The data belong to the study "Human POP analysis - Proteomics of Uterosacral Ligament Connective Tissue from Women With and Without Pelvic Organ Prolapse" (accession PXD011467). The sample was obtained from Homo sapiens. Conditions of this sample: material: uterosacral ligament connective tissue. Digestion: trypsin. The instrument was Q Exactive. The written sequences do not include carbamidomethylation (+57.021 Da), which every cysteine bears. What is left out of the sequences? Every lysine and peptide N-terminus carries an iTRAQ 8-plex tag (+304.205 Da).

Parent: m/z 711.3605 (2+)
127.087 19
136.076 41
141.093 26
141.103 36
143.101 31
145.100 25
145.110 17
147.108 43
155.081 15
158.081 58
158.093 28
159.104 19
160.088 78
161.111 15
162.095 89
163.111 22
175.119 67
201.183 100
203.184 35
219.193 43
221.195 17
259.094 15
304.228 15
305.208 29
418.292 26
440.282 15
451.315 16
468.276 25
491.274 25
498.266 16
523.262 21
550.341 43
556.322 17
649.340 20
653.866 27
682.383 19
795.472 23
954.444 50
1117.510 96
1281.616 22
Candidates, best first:
#1 YGTCIYQGR	90%
Monoisotopic mass: 1420.7076 Da
Share of listed intensity explained: 18%
Bond coverage: 3 of 8
Explained peaks:
127.087 19 ?
136.076 41 immonium Y
141.093 26 ?
141.103 36 ?
143.101 31 ?
145.100 25 ?
145.110 17 ?
147.108 43 ?
155.081 15 ?
158.081 58 ?
158.093 28 y1-NH3
159.104 19 ?
160.088 78 ?
161.111 15 ?
162.095 89 ?
163.111 22 ?
175.119 67 y1
201.183 100 ?
203.184 35 ?
219.193 43 ?
221.195 17 ?
259.094 15 ?
304.228 15 ?
305.208 29 ?
418.292 26 ?
440.282 15 a1
451.315 16 ?
468.276 25 b1
491.274 25 ?
498.266 16 ?
523.262 21 y4
550.341 43 ?
556.322 17 ?
649.340 20 ?
653.866 27 ?
682.383 19 ?
795.472 23 ?
954.444 50 y8
1117.510 96 ?
1281.616 22 ?